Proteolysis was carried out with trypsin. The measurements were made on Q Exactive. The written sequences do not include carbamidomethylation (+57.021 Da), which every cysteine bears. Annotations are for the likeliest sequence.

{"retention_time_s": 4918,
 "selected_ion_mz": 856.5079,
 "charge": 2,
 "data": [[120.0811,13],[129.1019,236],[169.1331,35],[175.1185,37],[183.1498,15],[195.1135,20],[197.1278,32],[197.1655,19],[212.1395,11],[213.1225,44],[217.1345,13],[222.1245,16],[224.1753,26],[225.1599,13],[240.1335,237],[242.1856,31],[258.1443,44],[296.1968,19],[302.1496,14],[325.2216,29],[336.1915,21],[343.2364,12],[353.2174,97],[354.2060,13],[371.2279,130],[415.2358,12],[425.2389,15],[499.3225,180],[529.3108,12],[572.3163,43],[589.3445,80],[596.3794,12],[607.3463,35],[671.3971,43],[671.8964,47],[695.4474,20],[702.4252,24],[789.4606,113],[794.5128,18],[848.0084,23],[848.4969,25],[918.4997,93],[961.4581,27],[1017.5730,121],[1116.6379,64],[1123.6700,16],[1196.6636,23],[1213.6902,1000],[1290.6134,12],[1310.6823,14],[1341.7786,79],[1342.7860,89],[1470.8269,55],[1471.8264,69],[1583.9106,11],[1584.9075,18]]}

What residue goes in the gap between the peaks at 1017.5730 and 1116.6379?
The difference is 99.0649, which corresponds to valine (V), residue mass 99.0684.

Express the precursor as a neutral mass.
(m/z − 1.00728) × 2 = 1711.001 Da.

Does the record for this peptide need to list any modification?
None to report.

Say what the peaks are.
F immonium = 120.0811 | PV-CO internal = 169.1331 | y1 = 175.1185 | PV internal = 197.1278 | b2-H2O = 224.1753 | b2-NH3 = 225.1599 | EK-H2O internal = 240.1335 | b2 = 242.1856 | EK internal = 258.1443 | PVV internal = 296.1968 | PFG internal = 302.1496 | KPV internal = 325.2216 | a3 = 343.2364 | b3-H2O = 353.2174 | b3 = 371.2279 | LPFG internal = 415.2358 | PVVE internal = 425.2389 | b4 = 499.3225 | y5-NH3 = 572.3163 | y5 = 589.3445 | b5 = 596.3794 | y11²⁺ = 607.3463 | y12²⁺ = 671.3971 | y12²⁺ iso1 = 671.8964 | b6 = 695.4474 | y6 = 702.4252 | y7 = 789.4606 | b7 = 794.5128 | y8 = 918.4997 | y9 = 1017.5730 | y10 = 1116.6379 | b10 = 1123.6700 | y11-NH3 = 1196.6636 | y11 = 1213.6902 | y12 = 1341.7786 | y12 iso1 = 1342.7860 | y13 = 1470.8269 | y13 iso1 = 1471.8264 | y14 = 1583.9106 | y14 iso1 = 1584.9075

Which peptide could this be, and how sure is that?
KLEKPVVESLPFGLR (confidence 0.99)

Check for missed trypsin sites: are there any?
It contains 1, located after K1.

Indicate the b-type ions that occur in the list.
b2, b3, b4, b5, b6, b7 and b10.

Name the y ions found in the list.
y1, y5, y6, y7, y8, y9, y10, y11, y12, y13 and y14.